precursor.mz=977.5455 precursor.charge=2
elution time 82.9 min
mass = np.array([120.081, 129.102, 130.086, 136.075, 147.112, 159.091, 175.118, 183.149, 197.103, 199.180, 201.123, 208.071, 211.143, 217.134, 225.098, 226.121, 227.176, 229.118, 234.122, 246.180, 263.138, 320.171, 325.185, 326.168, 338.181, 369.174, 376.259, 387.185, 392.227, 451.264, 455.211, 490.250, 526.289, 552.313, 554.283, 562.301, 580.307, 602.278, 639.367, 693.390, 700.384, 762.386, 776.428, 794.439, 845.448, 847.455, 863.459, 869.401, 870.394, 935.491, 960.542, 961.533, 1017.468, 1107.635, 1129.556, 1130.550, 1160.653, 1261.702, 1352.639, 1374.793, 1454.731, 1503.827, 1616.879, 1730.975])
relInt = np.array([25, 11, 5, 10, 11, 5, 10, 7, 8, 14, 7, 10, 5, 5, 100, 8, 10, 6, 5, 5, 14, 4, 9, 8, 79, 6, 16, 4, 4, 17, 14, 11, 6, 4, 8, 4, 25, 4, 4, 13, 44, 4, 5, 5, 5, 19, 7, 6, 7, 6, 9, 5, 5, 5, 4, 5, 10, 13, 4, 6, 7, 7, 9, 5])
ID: SHILELTSIIFPIDEVK
Probability: 0.99
Monoisotopic mass: 1953.0823 Da
Precursor error: -3.0 ppm
Matched intensity: 73%
Bonds covered: 12 of 16
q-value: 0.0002
Organism: Mus musculus
Ions assigned:
147.112: y(1)
246.180: y(2)
490.250: y(4)
700.384: y(6)
847.455: y(7)
960.542: y(8)
1160.653: y(10)
1261.702: y(11)
1374.793: y(12)
1503.827: y(13)
225.098: b(2)
338.181: b(3)
451.264: b(4)
580.307: b(5)
693.390: b(6)
794.439: b(7)
1107.635: b(10)
129.102: y(1)-H2O
130.086: y(1)-NH3
320.171: b(3)-H2O
562.301: b(5)-H2O
776.428: b(7)-H2O
863.459: b(8)-H2O
197.103: a(2)
552.313: a(5)
183.149: int PI-CO
199.180: int IL-CO
201.123: int SI
211.143: int PI
227.176: int IL
229.118: int ID
326.168: int PID
455.211: int PIDE
554.283: int PIDEV
120.081: imm. F

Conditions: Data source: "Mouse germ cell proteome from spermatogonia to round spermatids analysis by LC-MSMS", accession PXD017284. Species of origin: Mus musculus. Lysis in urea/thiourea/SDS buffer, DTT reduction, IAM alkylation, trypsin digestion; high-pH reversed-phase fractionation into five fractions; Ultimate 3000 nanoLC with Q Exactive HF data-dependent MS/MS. Experimental condition: material: male germ cells; fraction: fraction 4. Protease used: trypsin. The spectra come from Q Exactive HF, and fragmentation was by HCD.